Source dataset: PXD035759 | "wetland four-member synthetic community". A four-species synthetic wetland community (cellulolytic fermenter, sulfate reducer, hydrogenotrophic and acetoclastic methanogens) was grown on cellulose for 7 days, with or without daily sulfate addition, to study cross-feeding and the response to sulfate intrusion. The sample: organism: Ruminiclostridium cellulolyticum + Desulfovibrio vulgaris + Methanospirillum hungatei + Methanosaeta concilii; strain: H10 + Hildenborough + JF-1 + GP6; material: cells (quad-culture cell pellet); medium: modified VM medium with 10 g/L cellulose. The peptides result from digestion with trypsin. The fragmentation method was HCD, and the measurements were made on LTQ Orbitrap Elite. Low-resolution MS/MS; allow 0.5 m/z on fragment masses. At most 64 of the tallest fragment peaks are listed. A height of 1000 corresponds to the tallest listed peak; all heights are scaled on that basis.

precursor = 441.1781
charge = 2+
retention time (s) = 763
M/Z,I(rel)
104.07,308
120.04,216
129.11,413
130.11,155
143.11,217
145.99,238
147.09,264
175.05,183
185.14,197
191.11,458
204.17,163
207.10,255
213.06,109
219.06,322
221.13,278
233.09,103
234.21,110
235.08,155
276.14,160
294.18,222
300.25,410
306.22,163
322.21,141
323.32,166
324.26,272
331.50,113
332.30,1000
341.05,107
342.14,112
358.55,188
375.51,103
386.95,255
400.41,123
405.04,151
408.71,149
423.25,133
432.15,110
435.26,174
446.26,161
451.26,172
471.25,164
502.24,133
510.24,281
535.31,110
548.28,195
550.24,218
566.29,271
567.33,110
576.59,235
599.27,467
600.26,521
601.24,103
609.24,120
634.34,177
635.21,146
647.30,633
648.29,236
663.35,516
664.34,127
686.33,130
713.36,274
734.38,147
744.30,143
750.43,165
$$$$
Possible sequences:
  MSPDEM(ox)R: 90%
  M(ox)SPDEMR: 10%
The peaks do not settle the modification site.
Calculated mass: 880.3419 Da | Error: -0.3 ppm | Intensity explained: 25% | Protein: HTH OST-type domain-containing protein (Ccel_0707, B8I7S9) | Location: 1-7 | Protein's organism: Ruminiclostridium cellulolyticum | Precursor neutral mass: 880.342 Da
Assignments for the first candidate: 175.05 = y_1, 191.11 = a_2, 219.06 = b_2, 322.21 = y_2, 332.30 = y_5²⁺, 432.15 = precursor-H2O²⁺, 451.26 = y_3, 566.29 = y_4, 567.33 = y_4 M+1, 663.35 = y_5, 664.34 = y_5 M+1, 750.43 = y_6